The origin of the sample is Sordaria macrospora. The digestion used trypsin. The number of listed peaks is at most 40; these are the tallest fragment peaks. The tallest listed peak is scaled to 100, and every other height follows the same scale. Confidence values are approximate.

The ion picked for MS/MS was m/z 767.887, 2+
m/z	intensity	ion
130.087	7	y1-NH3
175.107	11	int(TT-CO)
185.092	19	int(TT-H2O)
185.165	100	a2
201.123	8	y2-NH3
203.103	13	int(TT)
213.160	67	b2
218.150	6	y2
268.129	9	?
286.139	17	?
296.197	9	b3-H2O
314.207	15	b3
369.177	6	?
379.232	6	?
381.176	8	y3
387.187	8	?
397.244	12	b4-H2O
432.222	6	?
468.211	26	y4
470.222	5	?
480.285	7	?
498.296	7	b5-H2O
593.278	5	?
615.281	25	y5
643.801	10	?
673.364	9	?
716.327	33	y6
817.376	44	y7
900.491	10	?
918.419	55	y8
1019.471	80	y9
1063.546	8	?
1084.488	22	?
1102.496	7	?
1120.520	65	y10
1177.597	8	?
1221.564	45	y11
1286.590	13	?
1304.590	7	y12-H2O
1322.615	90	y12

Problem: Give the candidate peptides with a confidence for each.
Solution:
1. IVTTTTTTTFSM[+31.9898]AK [highly likely]

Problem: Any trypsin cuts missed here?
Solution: No, none.

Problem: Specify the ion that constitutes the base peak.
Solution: m/z 185.165 is labelled a2, which refers to the first 2 residues (IV), charge 1+, minus CO.

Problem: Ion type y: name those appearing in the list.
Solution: y2, y3, y4, y5, y6, y7, y8, y9, y10, y11 and y12.